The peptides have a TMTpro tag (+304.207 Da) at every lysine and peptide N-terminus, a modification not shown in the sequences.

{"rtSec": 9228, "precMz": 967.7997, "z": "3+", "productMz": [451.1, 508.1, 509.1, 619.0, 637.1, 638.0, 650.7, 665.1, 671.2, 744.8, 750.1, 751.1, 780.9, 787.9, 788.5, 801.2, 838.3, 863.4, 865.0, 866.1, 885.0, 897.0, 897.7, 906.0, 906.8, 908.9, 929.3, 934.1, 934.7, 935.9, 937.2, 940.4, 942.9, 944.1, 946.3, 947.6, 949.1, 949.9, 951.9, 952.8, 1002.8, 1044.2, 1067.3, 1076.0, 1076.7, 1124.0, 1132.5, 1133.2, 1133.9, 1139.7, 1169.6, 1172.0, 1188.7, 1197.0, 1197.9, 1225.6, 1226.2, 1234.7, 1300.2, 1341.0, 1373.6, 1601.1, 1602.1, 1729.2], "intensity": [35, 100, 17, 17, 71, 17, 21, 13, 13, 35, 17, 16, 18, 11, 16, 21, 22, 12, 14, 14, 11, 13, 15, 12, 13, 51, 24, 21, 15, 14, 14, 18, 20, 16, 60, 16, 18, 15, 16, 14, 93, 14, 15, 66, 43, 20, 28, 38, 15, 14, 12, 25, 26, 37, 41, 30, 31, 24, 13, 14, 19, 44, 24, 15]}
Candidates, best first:
- GM[Oxidation]QDNSSADDFIQQM[Oxidation]FLEGK	very strong
Chemical formula: C111[13C]14H195N27[15N]4O43S2
Calculated monoisotopic mass: 2900.3818 Da
Matched intensity: 45%
Cleavages seen: 11 of 19
Order not shown by the fragments: G1-M2, Q3-N5, S6-D9, L17-E18
Matched peaks: {"508.1": "y2", "1002.8": "b15^2+", "637.1": "y3 or b3", "1076.7": "b16^2+", "1197.9": "b18^2+", "1133.2": "y17^2+ or b17^2+", "1197.0": "y18^2+", "744.8": "b11^2+", "451.1": "y1", "1225.6": "b19^2+", "929.3": "b14^2+", "838.3": "y11^2+", "801.2": "b12^2+", "650.7": "y8^2+", "1124.0": "b17-18^2+ or y17-18^2+", "780.9": "y10^2+", "750.1": "y4", "866.1": "b5", "1044.2": "y6", "1300.2": "y8", "671.2": "b10^2+"}

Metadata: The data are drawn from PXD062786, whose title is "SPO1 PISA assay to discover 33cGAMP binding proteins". Taxonomy: Bacillus phage SPO1. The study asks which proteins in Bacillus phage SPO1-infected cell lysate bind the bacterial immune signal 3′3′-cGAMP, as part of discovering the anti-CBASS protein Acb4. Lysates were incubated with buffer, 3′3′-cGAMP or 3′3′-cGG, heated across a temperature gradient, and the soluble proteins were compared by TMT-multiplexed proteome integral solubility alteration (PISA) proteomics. Conditions of this sample: material: phage-infected cell lysate; extract: soluble protein after heat treatment (PISA); multiplexed conditions: buffer control, 3′3′-cGAMP 200 µM, 3′3′-cGG 200 µM; heat gradient 48–58 °C. The proteins had been digested by trypsin. Instrument: Orbitrap Eclipse; fragmentation: CID. MS2 resolution: low (0.5 m/z tolerance).